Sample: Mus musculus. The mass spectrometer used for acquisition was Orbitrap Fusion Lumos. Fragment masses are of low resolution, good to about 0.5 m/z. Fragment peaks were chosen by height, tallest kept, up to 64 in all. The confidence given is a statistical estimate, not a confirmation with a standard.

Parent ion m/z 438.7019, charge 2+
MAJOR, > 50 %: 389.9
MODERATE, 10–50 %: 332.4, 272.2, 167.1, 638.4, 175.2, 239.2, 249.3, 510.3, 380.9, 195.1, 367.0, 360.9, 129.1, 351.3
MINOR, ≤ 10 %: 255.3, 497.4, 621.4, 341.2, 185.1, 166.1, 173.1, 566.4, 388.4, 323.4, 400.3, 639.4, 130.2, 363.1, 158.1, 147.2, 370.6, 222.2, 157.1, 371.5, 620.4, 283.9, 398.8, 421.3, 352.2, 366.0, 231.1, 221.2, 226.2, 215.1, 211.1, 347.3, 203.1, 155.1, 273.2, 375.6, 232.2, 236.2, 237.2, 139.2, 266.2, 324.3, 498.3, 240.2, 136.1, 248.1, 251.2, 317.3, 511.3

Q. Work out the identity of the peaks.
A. 157.1 = y1-H2O | 158.1 = y1-NH3 | 175.2 = y1 | 211.1 = a2 | 221.2 = b2-H2O | 239.2 = b2 | 255.3 = y2-NH3 | 272.2 = y2 | 389.9 = precursor-H3PO4 2+ | 620.4 = y6-H2O | 621.4 = y6-NH3 | 638.4 = y6 | 639.4 = y6 M+1

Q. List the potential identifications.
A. AS[Phospho]APPTPR
Probability correct: 0.85
Other contenders: something unlisted (0.15)

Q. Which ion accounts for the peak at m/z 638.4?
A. Peak m/z 638.4 -> y6: the last 6 residues (APPTPR), charge 1+.

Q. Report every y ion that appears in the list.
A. y1, y2 and y6.